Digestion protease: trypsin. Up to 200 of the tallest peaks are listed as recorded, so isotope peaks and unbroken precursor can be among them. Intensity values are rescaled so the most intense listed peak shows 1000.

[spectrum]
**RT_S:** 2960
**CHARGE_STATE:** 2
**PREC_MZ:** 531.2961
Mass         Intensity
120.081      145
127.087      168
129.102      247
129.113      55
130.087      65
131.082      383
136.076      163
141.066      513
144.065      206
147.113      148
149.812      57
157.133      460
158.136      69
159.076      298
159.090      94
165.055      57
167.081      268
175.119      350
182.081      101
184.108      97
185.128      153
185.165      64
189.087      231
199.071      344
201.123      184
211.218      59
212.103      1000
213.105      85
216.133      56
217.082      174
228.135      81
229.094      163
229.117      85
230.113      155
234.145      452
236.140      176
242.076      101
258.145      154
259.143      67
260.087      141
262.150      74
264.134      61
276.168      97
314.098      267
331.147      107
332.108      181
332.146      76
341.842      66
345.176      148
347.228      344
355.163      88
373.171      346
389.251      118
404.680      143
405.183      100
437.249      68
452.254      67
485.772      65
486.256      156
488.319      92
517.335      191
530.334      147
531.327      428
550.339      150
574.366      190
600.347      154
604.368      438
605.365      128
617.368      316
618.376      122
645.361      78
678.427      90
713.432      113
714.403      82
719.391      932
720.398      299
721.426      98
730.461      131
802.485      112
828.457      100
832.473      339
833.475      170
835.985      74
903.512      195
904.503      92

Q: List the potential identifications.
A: GTAIDSGLLSK, probability 0.99

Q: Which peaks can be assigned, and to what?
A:
mz,ion
212.103,b3-H2O
719.391,y7
141.066,b2-H2O
157.133,int(AI-CO)
234.145,y2
604.368,y6
131.082,a2
373.171,int(IDSG)
347.228,y3
832.473,y8
720.398,y7 M+1
159.076,b2
129.102,y1-H2O
903.512,y9
517.335,y5
201.123,int(LS)
833.475,y8 M+1
230.113,b3
258.145,int(SGL)
185.128,int(AI)
147.113,y1
260.087,int(DSG)
242.076,int(DSG-H2O)
828.457,b9
213.105,b3-H2O M+1
229.117,int(ID)
158.136,int(AI-CO) M+1
452.254,y9++
130.087,y1-NH3
216.133,y2-H2O

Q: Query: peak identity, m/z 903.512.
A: You are looking at y9 at m/z 903.512, which corresponds to the last 9 residues (AIDSGLLSK), charge 1+.

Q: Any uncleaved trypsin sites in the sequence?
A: No site was missed.

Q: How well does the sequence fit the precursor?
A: Calculated m/z: 531.2955; error: +1.1 ppm.